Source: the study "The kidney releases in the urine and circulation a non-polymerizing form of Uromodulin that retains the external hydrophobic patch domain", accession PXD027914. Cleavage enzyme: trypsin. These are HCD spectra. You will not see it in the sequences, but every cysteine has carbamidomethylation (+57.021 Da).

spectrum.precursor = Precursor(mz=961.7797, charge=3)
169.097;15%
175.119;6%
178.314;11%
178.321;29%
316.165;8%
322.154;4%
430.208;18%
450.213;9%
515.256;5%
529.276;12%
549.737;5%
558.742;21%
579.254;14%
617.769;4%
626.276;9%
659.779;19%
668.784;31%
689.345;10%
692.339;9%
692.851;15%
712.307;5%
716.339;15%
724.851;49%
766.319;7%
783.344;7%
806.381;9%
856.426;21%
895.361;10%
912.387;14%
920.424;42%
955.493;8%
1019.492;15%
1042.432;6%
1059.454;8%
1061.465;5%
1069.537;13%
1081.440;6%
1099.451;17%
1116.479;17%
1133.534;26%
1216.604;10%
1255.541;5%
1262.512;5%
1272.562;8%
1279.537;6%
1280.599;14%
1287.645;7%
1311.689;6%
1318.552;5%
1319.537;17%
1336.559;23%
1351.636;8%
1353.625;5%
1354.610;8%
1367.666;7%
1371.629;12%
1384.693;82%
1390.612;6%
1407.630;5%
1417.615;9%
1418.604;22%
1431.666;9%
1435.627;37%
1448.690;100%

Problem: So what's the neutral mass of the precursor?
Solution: Computed: 2882.317 Da. Method: (m/z − 1.00728) × 3.

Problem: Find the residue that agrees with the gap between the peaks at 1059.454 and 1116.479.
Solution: Taking the difference yields 57.025, in agreement with glycine (G), residue mass 57.021.

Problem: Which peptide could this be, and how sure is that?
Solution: QM(ox)LDHAAEFGYGVPAFNVNNLEQM(ox)R - 0.99

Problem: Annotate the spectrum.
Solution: 169.097 [int PA]; 175.119 [y1]; 316.165 [int PAF]; 322.154 [y2]; 430.208 [int PAFN]; 450.213 [y3]; 515.256 [y4-CH4SO]; 529.276 [int PAFNV]; 549.737 [b10-H2O++]; 558.742 [b10++]; 579.254 [y4]; 659.779 [b12-H2O++]; 668.784 [b12++]; 692.339 [y5]; 692.851 [y12-CH4SO++]; 712.307 [b6]; 716.339 [y12-NH3++]; 724.851 [y12++]; 766.319 [b7-NH3]; 783.344 [b7]; 806.381 [y6]; 856.426 [y7-CH4SO]; 895.361 [b8-NH3]; 912.387 [b8]; 920.424 [y7]; 955.493 [y8-CH4SO]; 1019.492 [y8]; 1042.432 [b9-NH3]; 1059.454 [b9]; 1069.537 [y9-CH4SO]; 1099.451 [b10-NH3]; 1116.479 [b10]; 1133.534 [y9]; 1216.604 [y10-CH4SO]; 1262.512 [b11-NH3]; 1272.562 [b12-CH4SO]; 1279.537 [b11]; 1280.599 [y10]; 1287.645 [y11-CH4SO]; 1318.552 [b12-H2O]; 1319.537 [b12-NH3]; 1336.559 [b12]; 1351.636 [y11]; 1371.629 [b13-CH4SO]; 1384.693 [y12-CH4SO]; 1407.630 [a13]; 1417.615 [b13-H2O]; 1418.604 [b13-NH3]; 1431.666 [y12-NH3]; 1435.627 [b13]; 1448.690 [y12]

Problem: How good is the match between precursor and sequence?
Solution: The error is +2.0 ppm, given a calculated m/z of 961.7778.

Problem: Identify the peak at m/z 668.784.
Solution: The ion observed at m/z 668.784 is b12++. It represents the first 12 residues (QMLDHAAEFGYG), charge 2+.

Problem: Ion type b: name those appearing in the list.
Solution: b6, b7, b8, b9, b10, b11, b12 and b13.

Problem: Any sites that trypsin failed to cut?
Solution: None were missed.